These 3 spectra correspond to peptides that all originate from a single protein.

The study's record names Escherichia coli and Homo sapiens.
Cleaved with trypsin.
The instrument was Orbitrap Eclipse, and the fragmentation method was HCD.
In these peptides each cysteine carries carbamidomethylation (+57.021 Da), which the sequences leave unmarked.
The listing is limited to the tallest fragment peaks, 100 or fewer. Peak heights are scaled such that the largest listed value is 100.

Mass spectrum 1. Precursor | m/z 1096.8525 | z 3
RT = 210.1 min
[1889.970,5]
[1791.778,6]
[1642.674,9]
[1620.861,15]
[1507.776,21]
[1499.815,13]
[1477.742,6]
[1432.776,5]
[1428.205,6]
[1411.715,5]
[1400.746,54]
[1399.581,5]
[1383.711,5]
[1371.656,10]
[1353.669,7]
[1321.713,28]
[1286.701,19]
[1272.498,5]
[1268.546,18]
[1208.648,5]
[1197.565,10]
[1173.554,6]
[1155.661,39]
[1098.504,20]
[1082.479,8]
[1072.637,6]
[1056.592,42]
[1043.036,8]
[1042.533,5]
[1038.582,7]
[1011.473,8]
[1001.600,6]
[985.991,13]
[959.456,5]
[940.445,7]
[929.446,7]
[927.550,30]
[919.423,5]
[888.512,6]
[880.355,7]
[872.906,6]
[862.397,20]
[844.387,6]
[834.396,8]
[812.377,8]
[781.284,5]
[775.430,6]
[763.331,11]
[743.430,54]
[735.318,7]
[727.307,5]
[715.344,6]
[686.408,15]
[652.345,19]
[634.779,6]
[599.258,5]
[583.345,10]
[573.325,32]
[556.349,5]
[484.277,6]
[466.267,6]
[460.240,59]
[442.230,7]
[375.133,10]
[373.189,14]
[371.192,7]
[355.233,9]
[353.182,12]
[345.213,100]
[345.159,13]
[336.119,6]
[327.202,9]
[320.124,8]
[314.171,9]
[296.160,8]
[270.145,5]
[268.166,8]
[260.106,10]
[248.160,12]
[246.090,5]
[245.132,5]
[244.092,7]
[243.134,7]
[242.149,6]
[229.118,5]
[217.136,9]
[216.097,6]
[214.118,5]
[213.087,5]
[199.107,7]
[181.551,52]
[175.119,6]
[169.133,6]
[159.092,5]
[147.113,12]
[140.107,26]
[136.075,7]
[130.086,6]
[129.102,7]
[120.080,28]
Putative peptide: IMQSSSEVGYDAMAGDFVNMVEK(prop)GIIDPTK (probable)
Fragment assignments: 120.080: immonium F | 129.102: y1-H2O | 130.086: y1-NH3 | 136.075: immonium Y | 147.113: y1 | 199.107: internal PT | 213.087: internal DP | 214.118: internal VN | 216.097: internal QS | 217.136: a2 | 229.118: internal EV | 242.149: internal K(prop)G | 244.092: internal AGD | 245.132: b2 | 246.090: internal NM | 248.160: y2 | 260.106: internal MQ | 296.160: internal EK(prop)-H2O | 314.171: internal EK(prop) | 320.124: internal GDF | 327.202: y3-H2O | 336.119: internal GYD | 345.159: internal VNM | 345.213: y3 | 353.182: internal EK(prop)G-H2O | 355.233: internal K(prop)GI | 371.192: internal EK(prop)G | 373.189: b3 | 375.133: internal MAGD | 442.230: y4-H2O | 460.240: y4 | 484.277: internal EK(prop)GI | 573.325: y5 | 686.408: y6 | 743.430: y7 | 763.331: b7 | 844.387: b8-H2O | 862.397: b8 | 919.423: b9 | 927.550: y8 | 1038.582: y9-H2O | 1056.592: y9 | 1082.479: b10 | 1155.661: y10 | 1268.546: b12 | 1286.701: y11 | 1371.656: y25²⁺ | 1383.711: y12-NH3 | 1399.581: b13 | 1400.746: y12 | 1499.815: y13 | 1642.674: b16 | 1889.970: y17

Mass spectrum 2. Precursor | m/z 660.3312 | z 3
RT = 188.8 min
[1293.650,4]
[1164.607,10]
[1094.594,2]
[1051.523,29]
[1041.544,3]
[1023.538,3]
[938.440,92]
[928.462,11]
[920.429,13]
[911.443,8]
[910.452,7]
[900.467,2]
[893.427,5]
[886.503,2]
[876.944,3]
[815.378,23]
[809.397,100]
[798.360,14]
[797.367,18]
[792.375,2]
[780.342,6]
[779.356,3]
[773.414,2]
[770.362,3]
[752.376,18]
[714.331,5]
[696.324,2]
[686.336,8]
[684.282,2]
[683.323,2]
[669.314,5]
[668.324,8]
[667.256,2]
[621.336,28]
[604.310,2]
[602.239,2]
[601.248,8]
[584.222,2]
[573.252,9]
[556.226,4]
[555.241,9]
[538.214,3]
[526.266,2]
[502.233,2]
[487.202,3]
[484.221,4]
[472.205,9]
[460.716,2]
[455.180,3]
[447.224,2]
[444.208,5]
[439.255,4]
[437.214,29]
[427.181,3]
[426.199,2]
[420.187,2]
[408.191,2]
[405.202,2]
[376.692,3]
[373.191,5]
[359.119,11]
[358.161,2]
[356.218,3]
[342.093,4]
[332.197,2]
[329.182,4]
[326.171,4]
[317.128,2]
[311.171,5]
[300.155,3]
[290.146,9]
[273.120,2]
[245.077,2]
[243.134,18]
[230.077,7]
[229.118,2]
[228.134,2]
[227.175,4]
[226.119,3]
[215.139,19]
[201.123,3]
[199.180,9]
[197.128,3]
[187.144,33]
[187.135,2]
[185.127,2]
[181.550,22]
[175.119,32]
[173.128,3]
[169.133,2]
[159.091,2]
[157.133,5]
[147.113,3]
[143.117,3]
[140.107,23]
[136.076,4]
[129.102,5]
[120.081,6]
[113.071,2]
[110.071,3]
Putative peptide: TLNDELEIIEGMK(prop)FDR (probable)
Fragment assignments: 120.081: immonium F | 175.119: y1 | 187.144: a2 | 197.128: b2-H2O | 199.180: internal II-CO | 215.139: b2 | 227.175: internal II | 228.134: internal LN | 230.077: internal ND | 243.134: internal EL | 245.077: internal DE | 273.120: y2-NH3 | 290.146: y2 | 300.155: internal IEG | 311.171: y4²⁺ | 329.182: b3 | 332.197: internal K(prop)F | 356.218: internal LEI | 358.161: internal DEL | 359.119: internal NDE | 373.191: internal GMK(prop) | 376.692: y5²⁺ | 405.202: y6²⁺ | 420.187: y3-NH3 | 426.199: b4-H2O | 427.181: b4-NH3 | 437.214: y3 | 444.208: b4 | 447.224: internal K(prop)FD | 460.716: y7-H2O²⁺ | 472.205: internal LNDE | 487.202: internal DELE | 502.233: internal EGMK(prop) | 526.266: y8²⁺ | 555.241: b5-H2O | 556.226: b5-NH3 | 573.252: b5 | 604.310: y4-NH3 | 621.336: y4 | 668.324: b6-H2O | 669.314: b6-NH3 | 686.336: b6 | 752.376: y5 | 792.375: y6-NH3 | 797.367: b7-H2O | 809.397: y6 | 815.378: b7 | 900.467: a8 | 910.452: b8-H2O | 911.443: b8-NH3 | 920.429: y7-H2O | 928.462: b8 | 938.440: y7 | 1023.538: b9-H2O | 1041.544: b9 | 1051.523: y8 | 1164.607: y9 | 1293.650: y10

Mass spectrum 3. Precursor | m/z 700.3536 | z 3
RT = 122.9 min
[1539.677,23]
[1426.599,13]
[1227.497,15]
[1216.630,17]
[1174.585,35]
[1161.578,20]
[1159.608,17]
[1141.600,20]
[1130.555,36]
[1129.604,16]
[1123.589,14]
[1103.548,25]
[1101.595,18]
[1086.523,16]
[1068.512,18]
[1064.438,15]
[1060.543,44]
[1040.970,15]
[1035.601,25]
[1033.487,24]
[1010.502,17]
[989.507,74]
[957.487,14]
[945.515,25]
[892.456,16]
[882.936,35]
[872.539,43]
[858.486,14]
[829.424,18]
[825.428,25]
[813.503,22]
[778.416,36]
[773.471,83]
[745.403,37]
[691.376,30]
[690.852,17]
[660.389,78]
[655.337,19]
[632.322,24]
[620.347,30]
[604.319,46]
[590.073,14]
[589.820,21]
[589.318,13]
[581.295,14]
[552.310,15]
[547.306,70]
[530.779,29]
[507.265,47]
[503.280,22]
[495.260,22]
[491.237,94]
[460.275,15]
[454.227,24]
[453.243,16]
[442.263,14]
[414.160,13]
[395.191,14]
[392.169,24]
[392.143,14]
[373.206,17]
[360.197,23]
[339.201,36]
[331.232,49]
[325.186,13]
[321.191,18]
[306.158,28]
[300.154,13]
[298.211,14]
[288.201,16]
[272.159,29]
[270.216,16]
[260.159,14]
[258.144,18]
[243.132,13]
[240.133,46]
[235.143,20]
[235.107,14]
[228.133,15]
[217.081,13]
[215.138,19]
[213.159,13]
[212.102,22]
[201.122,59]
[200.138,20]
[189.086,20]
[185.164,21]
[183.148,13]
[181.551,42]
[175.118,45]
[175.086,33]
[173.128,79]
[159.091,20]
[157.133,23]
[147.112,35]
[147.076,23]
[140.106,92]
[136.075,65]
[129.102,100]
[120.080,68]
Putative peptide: GQKCEFQDAYVLLSEK(prop)K (probable)
Fragment assignments: 120.080: immonium F | 129.102: y1-H2O | 136.075: immonium Y | 147.112: y1 | 331.232: y2 | 442.263: y3-H2O | 460.275: y3 | 547.306: y4 | 660.389: y5 | 773.471: y6 | 872.539: y7 | 957.487: y15²⁺ | 1035.601: y8 | 1064.438: b9 | 1227.497: b10

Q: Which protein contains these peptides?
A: 60 kDa heat shock protein, mitochondrial (HSPD1, P10809, Homo sapiens).

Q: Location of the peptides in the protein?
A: TLNDELEIIEGMKFDR (206-221), GQKCEFQDAYVLLSEKK (234-250), IMQSSSEVGYDAMAGDFVNMVEKGIIDPTK (494-523).

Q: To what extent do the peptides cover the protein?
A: 11% of the sequence (63 out of 573 residues).